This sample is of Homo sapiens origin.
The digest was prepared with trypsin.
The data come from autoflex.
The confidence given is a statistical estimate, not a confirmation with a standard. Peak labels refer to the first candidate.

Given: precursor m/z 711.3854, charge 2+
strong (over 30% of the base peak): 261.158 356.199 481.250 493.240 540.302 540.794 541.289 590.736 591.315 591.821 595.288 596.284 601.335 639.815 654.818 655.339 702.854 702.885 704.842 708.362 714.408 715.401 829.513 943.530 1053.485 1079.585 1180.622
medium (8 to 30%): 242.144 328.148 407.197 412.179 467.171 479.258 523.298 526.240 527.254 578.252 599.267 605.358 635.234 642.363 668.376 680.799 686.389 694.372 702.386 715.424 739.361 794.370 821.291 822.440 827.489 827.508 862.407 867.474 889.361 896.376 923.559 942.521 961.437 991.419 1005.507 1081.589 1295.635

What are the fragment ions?
356.199	y3-NH3
479.258	internal HDII
540.302	y9 2+
578.252	b5-NH3
595.288	b5
601.335	y5
702.386	p-H2O 2+
702.885	p-NH3 2+
708.362	b6
714.408	y6
827.508	y7
942.521	y8
1079.585	y9
1180.622	y10

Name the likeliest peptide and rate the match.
{"LQTHDIIEVPTR": "99%"}